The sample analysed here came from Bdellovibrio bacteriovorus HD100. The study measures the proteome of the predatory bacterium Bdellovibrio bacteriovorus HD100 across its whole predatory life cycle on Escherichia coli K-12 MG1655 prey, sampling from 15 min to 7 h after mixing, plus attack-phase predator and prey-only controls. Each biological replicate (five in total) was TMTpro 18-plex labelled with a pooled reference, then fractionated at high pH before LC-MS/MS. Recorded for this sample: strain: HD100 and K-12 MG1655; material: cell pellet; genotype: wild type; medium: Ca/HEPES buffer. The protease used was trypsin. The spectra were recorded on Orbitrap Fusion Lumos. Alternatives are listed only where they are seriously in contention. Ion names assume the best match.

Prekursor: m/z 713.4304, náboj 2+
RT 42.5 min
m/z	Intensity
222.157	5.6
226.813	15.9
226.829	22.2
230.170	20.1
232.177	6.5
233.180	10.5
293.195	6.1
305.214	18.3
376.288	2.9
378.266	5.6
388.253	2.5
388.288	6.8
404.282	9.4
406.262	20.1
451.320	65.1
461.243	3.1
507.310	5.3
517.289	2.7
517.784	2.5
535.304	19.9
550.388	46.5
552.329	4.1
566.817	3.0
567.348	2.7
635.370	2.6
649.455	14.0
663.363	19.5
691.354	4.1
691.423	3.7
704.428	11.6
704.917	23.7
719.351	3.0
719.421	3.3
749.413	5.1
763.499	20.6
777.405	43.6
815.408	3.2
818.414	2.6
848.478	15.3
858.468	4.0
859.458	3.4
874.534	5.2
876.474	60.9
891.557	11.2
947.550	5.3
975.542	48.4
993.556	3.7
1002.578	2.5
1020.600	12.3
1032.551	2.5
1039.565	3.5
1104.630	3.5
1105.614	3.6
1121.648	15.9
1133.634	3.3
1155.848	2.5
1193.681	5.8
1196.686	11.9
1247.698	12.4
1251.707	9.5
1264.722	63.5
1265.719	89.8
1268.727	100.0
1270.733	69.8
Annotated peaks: {"451.320": "y1", "550.388": "y2", "649.455": "y3", "763.499": "y4", "891.557": "y5", "1020.600": "y6", "406.262": "b1", "535.304": "b2", "663.363": "b3", "777.405": "b4", "876.474": "b5", "975.542": "b6", "874.534": "y5-NH3", "517.289": "b2-H2O", "858.468": "b5-H2O", "378.266": "a1", "507.310": "a2", "635.370": "a3", "749.413": "a4", "848.478": "a5", "947.550": "a6", "704.428": "prec-H2O^2", "704.917": "prec-NH3^2", "305.214": "intact tag"}
Peptide matches:
- [TMTpro]-TEQNVVK[TMTpro]: high, 99%
Modifications: a TMTpro tag on the N-terminus and a TMTpro tag on K7; Chemical formula: C50[13C]14H110N12[15N]4O19; Calculated monoisotopic mass: 1424.8484 Da; Intensity explained: 47%; Cleavages seen: 6 of 6; Source protein: Regulator of cysteine desulfurase activity (sufE, Q6MLP6); Position in protein: 43-49; Stretches of unproven order: none